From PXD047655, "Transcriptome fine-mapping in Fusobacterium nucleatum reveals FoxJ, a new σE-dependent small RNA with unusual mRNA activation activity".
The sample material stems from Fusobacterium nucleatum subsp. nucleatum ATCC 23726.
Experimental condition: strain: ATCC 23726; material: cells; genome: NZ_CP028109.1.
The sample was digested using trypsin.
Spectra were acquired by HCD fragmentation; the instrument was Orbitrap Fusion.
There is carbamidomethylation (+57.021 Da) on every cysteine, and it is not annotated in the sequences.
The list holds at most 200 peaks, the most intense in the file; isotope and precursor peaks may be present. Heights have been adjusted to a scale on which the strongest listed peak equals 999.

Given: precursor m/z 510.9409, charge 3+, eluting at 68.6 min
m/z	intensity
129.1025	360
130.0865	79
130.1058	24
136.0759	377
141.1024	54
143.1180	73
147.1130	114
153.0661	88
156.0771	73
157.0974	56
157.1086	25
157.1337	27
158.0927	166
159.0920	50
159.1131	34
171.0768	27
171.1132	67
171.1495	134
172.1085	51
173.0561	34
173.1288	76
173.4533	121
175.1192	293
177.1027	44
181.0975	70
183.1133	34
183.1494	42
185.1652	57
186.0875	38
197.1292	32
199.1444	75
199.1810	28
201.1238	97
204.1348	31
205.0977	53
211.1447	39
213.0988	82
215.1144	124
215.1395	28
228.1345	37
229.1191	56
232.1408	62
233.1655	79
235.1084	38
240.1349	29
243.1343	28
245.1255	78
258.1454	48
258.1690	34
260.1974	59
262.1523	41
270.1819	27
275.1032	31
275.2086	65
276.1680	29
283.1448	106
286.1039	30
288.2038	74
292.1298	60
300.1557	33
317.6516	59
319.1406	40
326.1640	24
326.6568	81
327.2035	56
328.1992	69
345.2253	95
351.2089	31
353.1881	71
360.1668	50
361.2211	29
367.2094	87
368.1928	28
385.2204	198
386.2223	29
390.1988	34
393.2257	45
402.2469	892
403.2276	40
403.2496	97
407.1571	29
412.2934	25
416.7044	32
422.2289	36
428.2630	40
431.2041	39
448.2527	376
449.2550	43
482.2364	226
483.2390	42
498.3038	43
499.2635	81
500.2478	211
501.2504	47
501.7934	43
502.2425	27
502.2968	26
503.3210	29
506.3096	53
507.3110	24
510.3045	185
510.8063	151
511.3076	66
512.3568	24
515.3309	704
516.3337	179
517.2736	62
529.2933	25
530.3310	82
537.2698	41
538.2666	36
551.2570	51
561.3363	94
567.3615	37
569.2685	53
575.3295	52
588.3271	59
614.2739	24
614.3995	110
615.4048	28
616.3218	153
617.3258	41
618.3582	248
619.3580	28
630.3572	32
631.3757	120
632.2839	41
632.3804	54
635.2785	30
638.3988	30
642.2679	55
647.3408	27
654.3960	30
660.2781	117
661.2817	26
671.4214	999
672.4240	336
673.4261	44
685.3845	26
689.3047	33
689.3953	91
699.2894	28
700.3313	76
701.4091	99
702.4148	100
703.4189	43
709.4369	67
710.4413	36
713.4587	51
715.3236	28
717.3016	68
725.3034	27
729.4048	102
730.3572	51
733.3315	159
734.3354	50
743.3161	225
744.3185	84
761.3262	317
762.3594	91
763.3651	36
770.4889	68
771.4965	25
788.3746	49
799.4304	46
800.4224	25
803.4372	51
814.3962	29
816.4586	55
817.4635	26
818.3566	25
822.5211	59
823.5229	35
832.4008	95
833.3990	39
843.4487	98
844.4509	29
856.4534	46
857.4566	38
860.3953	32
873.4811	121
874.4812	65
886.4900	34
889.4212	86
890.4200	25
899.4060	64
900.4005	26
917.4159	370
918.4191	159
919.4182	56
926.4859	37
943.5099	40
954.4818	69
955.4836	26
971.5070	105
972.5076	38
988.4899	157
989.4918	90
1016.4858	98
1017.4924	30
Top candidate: EVRN(deam)CTVGVIGLGR, 99%
Modified residues: deamidation on N4
Formula: C63H111N21O21S
Calculated monoisotopic mass: 1529.7984 Da
Matched intensity: 51%
Cleavages seen: 12 of 13
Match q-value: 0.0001
Taxon: Fusobacterium nucleatum
Measured neutral mass: 1529.801 Da
Order taken from the database: E1-V2
Matched peaks:
ion	m/z
y7	671.4214
y4	402.2469
y5	515.3309
b8	917.4159
internal VG-CO	129.1025
y7 isotope	672.4240
b6	761.3262
y1	175.1192
b4-H2O	482.2364
b6-H2O	743.3161
b4	500.2478
b3	385.2204
y5 isotope	516.3337
y1-NH3	158.0927
a6	733.3315
b8 isotope	918.4191
a9	988.4899
y2-NH3	215.1144
b5	660.2781
y6	614.3995
b9	1016.4858
y4 isotope	403.2496
a2	201.1238
a7	832.4008
y3	345.2253
a9 isotope	989.4918
b3-H2O	367.2094
a8	889.4212
b6-H2O isotope	744.3185
internal IG-CO	143.1180
y3-NH3	328.1992
y8	770.4889
internal IG	171.1132
b8-H2O	899.4060
y2	232.1408
internal GVIG	327.2035
b2	229.1191
internal VG	157.0974
b8 2nd isotope	919.4182
b5-H2O	642.2679
a6 isotope	734.3354
internal TVG	258.1454
b4 isotope	501.2504
y7 2nd isotope	673.4261
y5-NH3	498.3038
b4-H2O isotope	483.2390
a5	632.2839
a7 isotope	833.3990
internal GLG	228.1345
y5++	258.1690
b7	860.3953
b9 isotope	1017.4924
y7-NH3	654.3960
b3 isotope	386.2223
internal TVG-H2O	240.1349
b3-NH3	368.1928
y6 isotope	615.4048
internal GVI	270.1819
b5 isotope	661.2817
y8 isotope	771.4965
a8 isotope	890.4200
y1-H2O	157.1086
internal VG-CO isotope	130.1058